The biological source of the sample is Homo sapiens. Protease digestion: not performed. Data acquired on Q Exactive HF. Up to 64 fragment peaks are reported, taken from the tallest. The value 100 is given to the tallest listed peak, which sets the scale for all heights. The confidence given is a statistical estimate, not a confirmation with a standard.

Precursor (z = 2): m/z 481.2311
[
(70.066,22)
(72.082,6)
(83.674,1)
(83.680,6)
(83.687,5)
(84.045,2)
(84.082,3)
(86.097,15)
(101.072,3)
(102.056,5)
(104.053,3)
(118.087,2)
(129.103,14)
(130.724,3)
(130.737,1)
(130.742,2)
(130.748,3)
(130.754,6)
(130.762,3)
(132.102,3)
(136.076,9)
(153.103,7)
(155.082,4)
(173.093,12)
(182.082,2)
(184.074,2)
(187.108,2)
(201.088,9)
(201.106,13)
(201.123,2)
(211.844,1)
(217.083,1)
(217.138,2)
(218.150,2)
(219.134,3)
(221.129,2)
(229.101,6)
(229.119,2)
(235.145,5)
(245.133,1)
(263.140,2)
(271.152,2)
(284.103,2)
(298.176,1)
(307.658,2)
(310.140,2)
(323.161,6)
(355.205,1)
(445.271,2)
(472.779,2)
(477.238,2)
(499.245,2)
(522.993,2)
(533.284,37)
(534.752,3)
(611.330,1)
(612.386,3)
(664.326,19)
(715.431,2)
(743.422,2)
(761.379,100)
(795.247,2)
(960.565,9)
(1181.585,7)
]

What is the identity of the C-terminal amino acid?
Phenylalanine, written F.

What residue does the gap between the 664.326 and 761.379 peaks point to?
The residue matching the gap of 97.053 is proline (P), residue mass 97.053.

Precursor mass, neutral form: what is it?
960.448 Da, where the mass equals 2 times (m/z − 1.00728).

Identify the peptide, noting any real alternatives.
AEPMGGRPF
Certainty: confident, 99%

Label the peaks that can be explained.
263.14  y2
533.28  y5
664.33  y6
761.38  y7
201.09  b2
173.09  a2
201.11  PM-28 internal
229.10  PM internal
271.15  GGR internal
499.25  PMGGR internal
70.07  P immonium
84.05  E-18 immonium
102.06  E immonium
104.05  M immonium